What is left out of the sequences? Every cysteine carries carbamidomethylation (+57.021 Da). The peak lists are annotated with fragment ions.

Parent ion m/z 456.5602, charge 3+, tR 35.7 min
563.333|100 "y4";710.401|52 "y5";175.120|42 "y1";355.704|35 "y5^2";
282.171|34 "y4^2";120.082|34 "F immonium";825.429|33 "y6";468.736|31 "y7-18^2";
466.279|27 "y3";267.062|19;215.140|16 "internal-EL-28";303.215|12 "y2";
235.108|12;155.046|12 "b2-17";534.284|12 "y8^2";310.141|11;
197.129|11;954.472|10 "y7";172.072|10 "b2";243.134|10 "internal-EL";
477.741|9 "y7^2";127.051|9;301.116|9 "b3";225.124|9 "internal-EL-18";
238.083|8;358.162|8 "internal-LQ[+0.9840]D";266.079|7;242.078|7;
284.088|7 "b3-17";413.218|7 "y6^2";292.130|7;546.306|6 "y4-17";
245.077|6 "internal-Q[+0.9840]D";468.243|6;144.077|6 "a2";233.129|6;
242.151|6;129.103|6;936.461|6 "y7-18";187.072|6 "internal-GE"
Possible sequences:
* NGELQ[+0.9840]DFPYKR	0.99
Modified residues: deamidation on Q5
Calculated mass: 1366.6517 Da
Error: +5.1 ppm
Intensity explained: 83%
Protein: Protein-arginine deiminase type-3 (PADI3, Q9ULW8)
Protein positions: 373-383
Neutral mass: 1366.659 Da
Stretches of unproven order: N1-G2

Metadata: Organism(s): Homo sapiens. Proteolytic enzyme: trypsin. Fragmentation by HCD.